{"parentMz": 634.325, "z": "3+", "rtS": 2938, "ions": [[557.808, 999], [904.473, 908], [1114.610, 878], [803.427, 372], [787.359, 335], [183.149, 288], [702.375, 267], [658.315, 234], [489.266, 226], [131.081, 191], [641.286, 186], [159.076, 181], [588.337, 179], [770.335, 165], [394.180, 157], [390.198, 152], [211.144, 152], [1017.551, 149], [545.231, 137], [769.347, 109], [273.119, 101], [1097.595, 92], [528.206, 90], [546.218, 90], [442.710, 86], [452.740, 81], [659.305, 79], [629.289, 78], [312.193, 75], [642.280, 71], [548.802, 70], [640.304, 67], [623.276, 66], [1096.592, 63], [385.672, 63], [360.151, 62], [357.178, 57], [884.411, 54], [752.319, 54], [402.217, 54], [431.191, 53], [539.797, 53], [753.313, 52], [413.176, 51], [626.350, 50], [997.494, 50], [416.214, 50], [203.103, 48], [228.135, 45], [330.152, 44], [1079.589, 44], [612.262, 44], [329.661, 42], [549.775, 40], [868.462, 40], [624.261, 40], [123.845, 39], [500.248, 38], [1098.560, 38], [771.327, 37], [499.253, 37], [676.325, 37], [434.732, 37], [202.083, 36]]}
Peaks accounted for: 131.081 = a2; 159.076 = b2; 183.149 = internal-PI-CO; 202.083 = internal-NS; 203.103 = internal-TT; 211.144 = internal-PI; 228.135 = internal-NL; 273.119 = b3; 312.193 = internal-PIT; 357.178 = internal-NLQ(+0.98); 360.151 = b4; 390.198 = y3; 402.217 = y7(2+); 413.176 = b5-H2O; 416.214 = internal-TTNV; 431.191 = b5; 452.740 = y8(2+); 489.266 = y4; 528.206 = b6-NH3; 545.231 = b6; 548.802 = y10-H2O(2+); 557.808 = y10(2+); 588.337 = y5; 626.350 = internal-PITTNV; 640.304 = b7-H2O; 641.286 = b7-NH3; 658.315 = b7; 702.375 = y6; 769.347 = b8-H2O; 770.335 = b8-NH3; 787.359 = b8; 803.427 = y7; 884.411 = b9; 904.473 = y8; 997.494 = b10; 1017.551 = y9; 1096.592 = y10-H2O; 1114.610 = y10
Assignment: SANSANLQ(+0.98)PITTNVVNEK
ID confidence: very likely, 95%
Elemental formula: C79H133N23O31 | Theoretical neutral mass: 1899.9538 Da | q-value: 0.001 | Order not fixed by the main ion series: S1-A2, N16-K18

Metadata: Taxon: Schizosaccharomyces pombe. The study asks which proteins associate with the essential fission yeast G-patch protein Cwf28, to place it within the spliceosome. Native Cwf28-containing complexes were isolated by tandem affinity purification from a TAP-tagged strain and identified by LC-MS/MS. Two biological replicates were each measured in technical duplicate, with no control pulldown. The sample: strain: h- cwf28-TAP::KanMX4; genotype: Cwf28 C-terminally TAP-tagged; material: tandem affinity purification eluate from cells; treatment: bait: Cwf28-TAP; medium: YE + 5S, 32 °C; extract: tandem affinity purification, tryptic digest. Cleaved with trypsin. Instrument: LTQ Orbitrap Elite, HCD.